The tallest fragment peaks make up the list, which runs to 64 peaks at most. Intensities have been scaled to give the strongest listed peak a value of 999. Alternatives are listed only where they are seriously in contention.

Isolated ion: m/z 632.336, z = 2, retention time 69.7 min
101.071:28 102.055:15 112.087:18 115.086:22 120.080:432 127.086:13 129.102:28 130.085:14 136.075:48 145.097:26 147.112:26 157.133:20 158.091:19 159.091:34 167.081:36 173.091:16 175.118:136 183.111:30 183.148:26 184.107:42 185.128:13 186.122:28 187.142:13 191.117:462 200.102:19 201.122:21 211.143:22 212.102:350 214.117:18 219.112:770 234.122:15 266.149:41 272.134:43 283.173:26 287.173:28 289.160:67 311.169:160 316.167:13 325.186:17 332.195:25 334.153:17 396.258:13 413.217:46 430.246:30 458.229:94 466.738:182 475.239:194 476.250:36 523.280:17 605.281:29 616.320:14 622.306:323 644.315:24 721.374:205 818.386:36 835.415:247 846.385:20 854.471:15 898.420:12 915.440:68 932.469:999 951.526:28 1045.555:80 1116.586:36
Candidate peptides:
* FALPNVFWNR [99%]
Formula: C62H86N16O13
Share of listed intensity explained: 88%
Protein match: TPM domain-containing protein (PTTT1_LOCUS27558, A0A8J9T7L0)
Protein's organism: Phaeodactylum tricornutum
Stretches of unproven order: none
Peak assignments: 112.087 [imm. R-NH3] | 120.080 [imm. F] | 157.133 [internal AL-CO] | 158.091 [y1-NH3] | 159.091 [imm. W] | 175.118 [y1] | 183.148 [internal LP-CO] | 184.107 [internal PN-CO] | 185.128 [internal AL] | 186.122 [internal NV-CO] | 191.117 [a2] | 211.143 [internal LP] | 212.102 [internal PN] | 214.117 [internal NV] | 219.112 [b2] | 272.134 [y2-NH3] | 289.160 [y2] | 311.169 [internal PNV] | 325.186 [internal LPN] | 332.195 [b3] | 334.153 [internal FW] | 458.229 [y7-NH3++] | 466.738 [y7++] | 475.239 [y3] | 523.280 [y8++] | 605.281 [y4-NH3] | 622.306 [y4] | 644.315 [internal PNVFW] | 721.374 [y5] | 818.386 [y6-NH3] | 835.415 [y6] | 915.440 [y7-NH3] | 932.469 [y7] | 1045.555 [y8] | 1116.586 [y9]

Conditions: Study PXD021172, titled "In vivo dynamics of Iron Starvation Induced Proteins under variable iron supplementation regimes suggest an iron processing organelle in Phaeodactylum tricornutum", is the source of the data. The sample under study is from Phaeodactylum tricornutum. Conditions of this sample: material: cells. The protein sample was treated with trypsin for digestion. Measured on Q Exactive Plus.